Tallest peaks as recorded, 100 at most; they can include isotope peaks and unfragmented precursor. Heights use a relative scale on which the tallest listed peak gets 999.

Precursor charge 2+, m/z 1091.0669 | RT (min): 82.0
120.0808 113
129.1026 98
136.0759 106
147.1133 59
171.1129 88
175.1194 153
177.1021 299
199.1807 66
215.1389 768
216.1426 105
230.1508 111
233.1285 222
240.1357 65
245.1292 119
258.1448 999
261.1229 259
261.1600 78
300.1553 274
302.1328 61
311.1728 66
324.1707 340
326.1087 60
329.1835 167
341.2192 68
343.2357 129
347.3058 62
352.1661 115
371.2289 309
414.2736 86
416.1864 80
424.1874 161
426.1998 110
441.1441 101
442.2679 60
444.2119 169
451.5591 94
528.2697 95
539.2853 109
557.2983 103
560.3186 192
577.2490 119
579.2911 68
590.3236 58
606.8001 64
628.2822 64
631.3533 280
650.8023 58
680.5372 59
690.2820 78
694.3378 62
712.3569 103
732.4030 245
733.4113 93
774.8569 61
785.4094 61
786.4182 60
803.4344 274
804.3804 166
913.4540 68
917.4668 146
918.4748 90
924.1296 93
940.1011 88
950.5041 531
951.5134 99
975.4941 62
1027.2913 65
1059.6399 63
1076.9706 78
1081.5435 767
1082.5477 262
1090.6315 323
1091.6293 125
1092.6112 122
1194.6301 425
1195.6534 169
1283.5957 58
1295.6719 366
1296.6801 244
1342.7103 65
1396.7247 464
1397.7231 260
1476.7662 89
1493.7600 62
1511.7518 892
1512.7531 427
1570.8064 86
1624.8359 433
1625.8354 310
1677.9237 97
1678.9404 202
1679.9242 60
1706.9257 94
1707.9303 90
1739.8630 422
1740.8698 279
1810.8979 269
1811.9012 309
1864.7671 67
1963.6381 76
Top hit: SGIIADLDTTIMFATAGTLNR
Confidence: 99%
Lower-ranked matches: none in contention
Elemental formula: C94H157N25O32S | Intensity explained: 65% | Bond coverage: 15 of 20
Peak assignments:
175.1194,y1
560.3186,y5
631.3533,y6
732.4030,y7
803.4344,y8
950.5041,y9
1081.5435,y10
1194.6301,y11
1295.6719,y12
1396.7247,y13
1511.7518,y14
1624.8359,y15
1739.8630,y16
1810.8979,y17
258.1448,b3
371.2289,b4
442.2679,b5
557.2983,b6
785.4094,b8
1493.7600,y14-H2O
240.1357,b3-H2O
539.2853,b6-H2O
230.1508,a3
343.2357,a4
414.2736,a5
171.1129,int GI
215.1389,int TI
300.1553,int IAD
311.1728,int TLN-H2O
329.1835,int TLN
120.0808,immonium F
216.1426,int TI isotope
733.4113,y7 isotope
786.4182,b8 isotope
951.5134,y9 isotope
1082.5477,y10 isotope
1296.6801,y12 isotope
1397.7231,y13 isotope
1512.7531,y14 isotope
1625.8354,y15 isotope
1740.8698,y16 isotope
1811.9012,y17 isotope

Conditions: organism=Homo sapiens. MS2 fragmentation method: HCD.